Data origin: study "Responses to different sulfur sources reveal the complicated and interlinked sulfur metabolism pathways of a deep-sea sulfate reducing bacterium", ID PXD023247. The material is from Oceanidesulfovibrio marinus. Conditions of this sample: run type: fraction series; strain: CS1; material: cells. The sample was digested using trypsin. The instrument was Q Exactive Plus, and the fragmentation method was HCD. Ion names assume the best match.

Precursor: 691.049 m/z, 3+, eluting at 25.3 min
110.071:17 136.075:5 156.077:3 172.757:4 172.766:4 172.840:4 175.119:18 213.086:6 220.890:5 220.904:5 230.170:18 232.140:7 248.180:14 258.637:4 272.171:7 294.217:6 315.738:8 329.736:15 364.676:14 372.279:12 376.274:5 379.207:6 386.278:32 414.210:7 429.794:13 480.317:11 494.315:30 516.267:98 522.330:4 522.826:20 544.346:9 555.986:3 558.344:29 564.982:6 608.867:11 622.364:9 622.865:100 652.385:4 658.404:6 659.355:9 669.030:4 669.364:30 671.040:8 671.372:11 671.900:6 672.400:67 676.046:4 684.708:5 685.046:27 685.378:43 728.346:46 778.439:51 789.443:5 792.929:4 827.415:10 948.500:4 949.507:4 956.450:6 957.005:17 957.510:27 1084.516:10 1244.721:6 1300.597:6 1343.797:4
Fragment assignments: y1 +R at 175.12 | y2 +G at 232.14 | y3 +F at 379.21 | y4 +H at 516.27 | y4++ at 258.64 | y6 +PD at 728.35 | y6++ at 364.68 | y7 +V at 827.42 | y7++ at 414.21 | y8 +E at 956.45 | y10 +GA at 1084.52 | y12 +SE at 1300.60 | b1++ +(+229.16)-K(+229.16) at 294.22 | b2++ +A at 329.74 | b3++ +L at 386.28 | b4++ +S at 429.79 | b5++ +E at 494.32 | b6++ +G at 522.83 | b7++ +A at 558.34 | b8 +E at 1244.72 | b8++ at 622.87 | b9 +V at 1343.80 | b9++ at 672.40 | b11++ +PD at 778.44 | prec-H2O+++ at 685.05 | prec-NH3+++ at 685.38 | int(PD) at 213.09 | immonium H at 110.07 | whole tag at 230.17
Proposed peptide: (+229.16)-K(+229.16)ALSEGAEVPDHFGR, 99%
Theoretical neutral mass: 2070.1264 Da
Bonds covered: 13 of 14
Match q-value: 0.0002
Observed mass: 2070.125 Da
Residues whose order the peaks leave open: P10-D11